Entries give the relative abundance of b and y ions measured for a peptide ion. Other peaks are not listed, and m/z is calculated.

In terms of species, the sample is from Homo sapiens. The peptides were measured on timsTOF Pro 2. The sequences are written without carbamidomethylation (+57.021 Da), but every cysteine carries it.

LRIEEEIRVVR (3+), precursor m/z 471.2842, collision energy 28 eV
- 274.187=11 [y_2]
- 321.724=100 [y_5++]
- 373.256=18 [y_3]
- 383.277=4 [b_3]
- 386.245=12 [y_6++]
- 450.767=5 [y_7++]
- 512.319=29 [b_4]
- 515.288=21 [y_8++]
- 520.298=12 [b_8++]
- 569.833=17 [b_9++]
- 571.830=38 [y_9++]
- 619.367=4 [b_10++]
- 641.362=22 [b_5]
- 770.404=37 [b_6]
- 883.488=17 [b_7]

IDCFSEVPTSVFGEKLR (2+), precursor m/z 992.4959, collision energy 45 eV
- 288.203=17 [y_2]
- 389.149=55 [b_3]
- 416.298=35 [y_3]
- 536.217=32 [b_4]
- 602.362=67 [y_5]
- 749.430=42 [y_6]
- 752.292=17 [b_6]
- 935.531=52 [y_8]
- 1133.631=100 [y_10]
- 1136.493=14 [b_10]
- 1232.700=32 [y_11]
- 1361.742=19 [y_12]

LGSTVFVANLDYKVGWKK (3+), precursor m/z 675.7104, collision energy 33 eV
- 454.771=100 [y_7++]
- 518.309=15 [y_4]
- 710.901=61 [y_12++]
- 833.969=29 [y_14++]
- 884.493=76 [y_15++]
- 908.535=35 [y_7]
- 1023.562=40 [y_8]
- 1321.726=53 [y_11]
- 1567.863=13 [y_13]